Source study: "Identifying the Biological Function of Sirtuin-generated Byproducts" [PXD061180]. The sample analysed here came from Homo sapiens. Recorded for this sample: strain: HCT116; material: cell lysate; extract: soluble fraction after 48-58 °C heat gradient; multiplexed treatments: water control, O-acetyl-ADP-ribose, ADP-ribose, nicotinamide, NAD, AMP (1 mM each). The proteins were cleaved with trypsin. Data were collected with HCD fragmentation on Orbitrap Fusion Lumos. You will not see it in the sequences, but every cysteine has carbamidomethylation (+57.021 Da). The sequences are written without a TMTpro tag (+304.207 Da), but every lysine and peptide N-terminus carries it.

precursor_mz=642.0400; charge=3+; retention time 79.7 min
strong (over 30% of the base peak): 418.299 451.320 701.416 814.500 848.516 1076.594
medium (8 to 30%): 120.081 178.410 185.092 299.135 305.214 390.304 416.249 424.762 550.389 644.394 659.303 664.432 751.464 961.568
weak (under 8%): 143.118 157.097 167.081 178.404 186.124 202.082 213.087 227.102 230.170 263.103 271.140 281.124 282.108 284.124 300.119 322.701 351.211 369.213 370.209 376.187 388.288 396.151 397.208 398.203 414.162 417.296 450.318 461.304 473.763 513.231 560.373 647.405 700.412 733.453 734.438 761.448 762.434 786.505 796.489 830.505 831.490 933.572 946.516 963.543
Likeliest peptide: IPEGLFDPSNVK
Confidence in the match: near certain, 99%
Mods: only the fixed ones
Chemical formula: C76[13C]14H144N16[15N]4O25
Mass error: +1.0 ppm
Bond coverage: 10 of 11
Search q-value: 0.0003
Precursor neutral mass: 1923.098 Da
Order not shown by the fragments: P2-E3
Annotation: 418.299 is b1, 451.320 is y1, 701.416 is b4, 814.500 is b5, 848.516 is y5, 1076.594 is b7, 424.762 is y5²⁺, 120.081 is F immonium, 550.389 is y2, 751.464 is y4, 664.432 is y3, 390.304 is a1, 659.303 is internal PEGLFD, 299.135 is internal PSN, 961.568 is b6, 644.394 is b3, 305.214 is cleaved tag, 185.092 is internal PS, 416.249 is y5-NH3²⁺, 786.505 is a5, 398.203 is internal PSNV, 284.124 is internal PEG, 157.097 is internal PS-CO, 263.103 is internal FD, 831.490 is y5-NH3, 281.124 is internal PSN-H2O, 963.543 is y6, 734.438 is y4-NH3, 300.119 is internal DPS, 397.208 is internal PEGL, 227.102 is internal PE, 647.405 is y3-NH3, 282.108 is internal DPS-H2O, 733.453 is y4-H2O, 830.505 is y5-H2O, 414.162 is internal DPSN, 213.087 is internal DP, 933.572 is a6, 167.081 is internal PS-H2O, 202.082 is internal SN, 796.489 is b5-H2O, 376.187 is internal LFD, 473.763 is y6-NH3²⁺, 946.516 is y6-NH3